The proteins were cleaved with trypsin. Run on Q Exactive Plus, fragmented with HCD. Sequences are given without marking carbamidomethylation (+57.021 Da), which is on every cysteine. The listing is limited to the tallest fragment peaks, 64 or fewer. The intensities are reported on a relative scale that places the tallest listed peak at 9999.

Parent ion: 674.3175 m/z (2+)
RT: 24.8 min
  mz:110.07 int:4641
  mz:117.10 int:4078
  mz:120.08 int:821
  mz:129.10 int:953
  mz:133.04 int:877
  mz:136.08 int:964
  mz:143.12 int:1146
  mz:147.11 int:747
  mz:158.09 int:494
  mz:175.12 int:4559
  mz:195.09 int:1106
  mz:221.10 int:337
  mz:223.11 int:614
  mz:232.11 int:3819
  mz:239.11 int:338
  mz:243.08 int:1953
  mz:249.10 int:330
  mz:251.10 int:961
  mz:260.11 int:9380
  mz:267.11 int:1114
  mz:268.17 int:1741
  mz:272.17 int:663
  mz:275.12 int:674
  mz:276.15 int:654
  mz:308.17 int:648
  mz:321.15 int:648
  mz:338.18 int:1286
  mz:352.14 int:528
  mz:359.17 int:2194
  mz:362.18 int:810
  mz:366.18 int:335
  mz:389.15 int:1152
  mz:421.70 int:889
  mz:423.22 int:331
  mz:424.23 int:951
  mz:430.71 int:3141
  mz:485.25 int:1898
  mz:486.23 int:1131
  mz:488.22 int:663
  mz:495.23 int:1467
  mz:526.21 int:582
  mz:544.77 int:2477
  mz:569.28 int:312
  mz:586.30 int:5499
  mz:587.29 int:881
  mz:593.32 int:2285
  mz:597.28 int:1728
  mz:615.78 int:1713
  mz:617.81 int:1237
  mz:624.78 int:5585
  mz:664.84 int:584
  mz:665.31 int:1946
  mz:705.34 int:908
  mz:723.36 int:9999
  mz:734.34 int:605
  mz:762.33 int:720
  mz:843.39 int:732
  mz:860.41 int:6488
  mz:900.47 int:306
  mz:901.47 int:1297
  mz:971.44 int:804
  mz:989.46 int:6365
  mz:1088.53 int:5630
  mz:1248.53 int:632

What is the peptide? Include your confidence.
VCVEHHTFYR, 0.99

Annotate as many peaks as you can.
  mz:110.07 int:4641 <Imm-H>
  mz:117.10 int:4078 <?>
  mz:120.08 int:821 <Imm-F>
  mz:129.10 int:953 <?>
  mz:133.04 int:877 <Imm-C(cam)>
  mz:136.08 int:964 <Imm-Y>
  mz:143.12 int:1146 <?>
  mz:147.11 int:747 <?>
  mz:158.09 int:494 <y1-17>
  mz:175.12 int:4559 <y1>
  mz:195.09 int:1106 <?>
  mz:221.10 int:337 <internal HT-18>
  mz:223.11 int:614 <?>
  mz:232.11 int:3819 <a2>
  mz:239.11 int:338 <internal HT>
  mz:243.08 int:1953 <?>
  mz:249.10 int:330 <internal EH-18>
  mz:251.10 int:961 <?>
  mz:260.11 int:9380 <b2>
  mz:267.11 int:1114 <internal EH>
  mz:268.17 int:1741 <?>
  mz:272.17 int:663 <?>
  mz:275.12 int:674 <internal HH>
  mz:276.15 int:654 <?>
  mz:308.17 int:648 <?>
  mz:321.15 int:648 <y2-17>
  mz:338.18 int:1286 <y2>
  mz:352.14 int:528 <?>
  mz:359.17 int:2194 <b3>
  mz:362.18 int:810 <y5(2+)>
  mz:366.18 int:335 <internal VEH>
  mz:389.15 int:1152 <internal CVE>
  mz:421.70 int:889 <y6-18(2+)>
  mz:423.22 int:331 <?>
  mz:424.23 int:951 <?>
  mz:430.71 int:3141 <y6(2+)>
  mz:485.25 int:1898 <y3>
  mz:486.23 int:1131 <y7-18(2+)>
  mz:488.22 int:663 <b4>
  mz:495.23 int:1467 <y7(2+)>
  mz:526.21 int:582 <internal CVEH>
  mz:544.77 int:2477 <y8(2+)>
  mz:569.28 int:312 <?>
  mz:586.30 int:5499 <y4>
  mz:587.29 int:881 <?>
  mz:593.32 int:2285 <?>
  mz:597.28 int:1728 <?>
  mz:615.78 int:1713 <y9-18(2+)>
  mz:617.81 int:1237 <?>
  mz:624.78 int:5585 <y9(2+)>
  mz:664.84 int:584 <?>
  mz:665.31 int:1946 <precursor-18(2+)>
  mz:705.34 int:908 <?>
  mz:723.36 int:9999 <y5>
  mz:734.34 int:605 <a6>
  mz:762.33 int:720 <b6>
  mz:843.39 int:732 <y6-17>
  mz:860.41 int:6488 <y6>
  mz:900.47 int:306 <?>
  mz:901.47 int:1297 <?>
  mz:971.44 int:804 <y7-18>
  mz:989.46 int:6365 <y7>
  mz:1088.53 int:5630 <y8>
  mz:1248.53 int:632 <?>

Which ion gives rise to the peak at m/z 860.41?
The signal at m/z 860.41 is annotated y6: the last 6 residues (HHTFYR), charge 1+.

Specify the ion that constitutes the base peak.
That's y5 at m/z 723.36, in other words the last 5 residues (HTFYR), charge 1+.

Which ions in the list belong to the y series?
y1, y2, y3, y4, y5, y6, y7, y8 and y9.

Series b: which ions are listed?
b2, b3, b4 and b6.